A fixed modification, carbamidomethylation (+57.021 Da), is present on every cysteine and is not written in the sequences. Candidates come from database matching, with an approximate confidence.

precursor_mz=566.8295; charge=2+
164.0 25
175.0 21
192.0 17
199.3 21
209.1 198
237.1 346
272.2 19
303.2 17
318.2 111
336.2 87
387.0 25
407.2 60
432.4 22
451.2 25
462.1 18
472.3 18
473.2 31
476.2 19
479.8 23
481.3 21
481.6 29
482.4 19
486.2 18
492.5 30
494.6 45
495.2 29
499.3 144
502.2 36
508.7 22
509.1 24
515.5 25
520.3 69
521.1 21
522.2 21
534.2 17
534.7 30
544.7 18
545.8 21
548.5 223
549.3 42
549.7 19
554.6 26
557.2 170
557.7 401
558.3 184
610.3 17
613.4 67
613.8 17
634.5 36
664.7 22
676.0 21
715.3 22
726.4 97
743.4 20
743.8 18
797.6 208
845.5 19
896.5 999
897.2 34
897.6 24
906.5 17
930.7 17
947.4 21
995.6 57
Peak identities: 175.0: y1+; 499.3: y4+; 613.4: y5+; 726.4: y6+; 797.6: y7+; 896.5: y8+; 995.6: y9+; 237.1: b2+; 336.2: b3+; 407.2: b4+; 520.3: b5+; 634.5: b6+; 845.5: b8+; 481.3: y4-H2O+; 318.2: b3-H2O+; 209.1: a2+; 557.7: p-H2O++; 521.1: b5+ 13C
Peptide: HVVALNPNLR (0.99)
Mods: none; Formula: C50H85N17O13; Calculated monoisotopic mass: 1131.6513 Da; Error: -6.0 ppm; Intensity explained: 65%; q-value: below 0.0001; Protein match: C2 domain-containing protein (AB1Y20_021316, A0AB34JJC5); Precursor neutral mass: 1131.644 Da

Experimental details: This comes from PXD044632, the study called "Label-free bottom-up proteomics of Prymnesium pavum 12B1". The sample under study is from Prymnesium parvum. Sample conditions: strain: 12B1; material: lyophilized cell pellet; extract: tryptic peptides (urea/SDS lysate). Peptides were generated by digestion with trypsin. Data were collected with CID fragmentation on Orbitrap Fusion. MS2 resolution: low (0.5 m/z tolerance).